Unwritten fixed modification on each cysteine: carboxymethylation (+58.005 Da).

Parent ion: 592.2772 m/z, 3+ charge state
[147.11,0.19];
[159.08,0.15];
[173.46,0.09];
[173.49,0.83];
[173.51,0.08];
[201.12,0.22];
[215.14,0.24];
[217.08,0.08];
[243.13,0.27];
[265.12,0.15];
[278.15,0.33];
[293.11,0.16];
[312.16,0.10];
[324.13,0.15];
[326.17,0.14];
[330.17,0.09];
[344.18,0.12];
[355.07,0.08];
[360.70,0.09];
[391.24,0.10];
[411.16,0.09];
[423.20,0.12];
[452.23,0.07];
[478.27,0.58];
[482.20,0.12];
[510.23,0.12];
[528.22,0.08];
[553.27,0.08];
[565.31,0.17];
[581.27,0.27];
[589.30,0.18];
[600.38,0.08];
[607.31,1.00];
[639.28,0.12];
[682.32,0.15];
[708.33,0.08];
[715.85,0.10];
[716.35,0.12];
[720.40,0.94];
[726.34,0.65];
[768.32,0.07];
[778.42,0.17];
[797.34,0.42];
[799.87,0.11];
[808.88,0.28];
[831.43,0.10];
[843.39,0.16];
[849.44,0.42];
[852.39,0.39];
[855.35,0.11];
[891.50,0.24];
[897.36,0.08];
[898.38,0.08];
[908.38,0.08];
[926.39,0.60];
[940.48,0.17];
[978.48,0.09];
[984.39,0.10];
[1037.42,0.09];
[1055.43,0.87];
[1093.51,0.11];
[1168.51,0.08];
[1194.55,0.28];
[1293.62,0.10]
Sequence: ASGEHVTDEEIESIMK [50%]; else ASGEHVTDEELESLMK [50%]
The sequence fits with Ile and with Leu.
Precursor neutral mass: 1773.810 Da
Fragment matches (top candidate):
147.11	y_1
159.08	b_2
201.12	internal-VT
215.14	internal-EI-28
217.08	internal-TD
243.13	internal-EI
278.15	y_2
312.16	internal-IES-18
324.13	internal-GEH
330.17	internal-IES
360.70	y_6^2
391.24	y_3
411.16	internal-SGEH
423.20	internal-GEHV
478.27	y_4
482.20	b_5
528.22	b_10^2
553.27	a_6
581.27	b_6
589.30	y_5-18
607.31	y_5
682.32	b_7
715.85	y_12^2
716.35	y_12^2+i
720.40	y_6
797.34	b_8
799.87	y_14-18^2
808.88	y_14^2
831.43	y_7-18
843.39	y_15-18^2
849.44	y_7
852.39	y_15^2
908.38	b_9-18
926.39	b_9
978.48	y_8
1037.42	b_10-18
1055.43	b_10
1093.51	y_9
1168.51	b_11
1194.55	y_10
1293.62	y_11
Apparently also in the isolation window: YEINVLYNR [z=2] - b_2 293.11, y_3 452.23, y_4 565.31, y_6 778.42, y_7 891.50

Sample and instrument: Origin (species): Sus scrofa. Sample conditions: material: vocal fold; treatment: native (not decellularized). The proteins had been digested by trypsin. The instrument used was Orbitrap Fusion.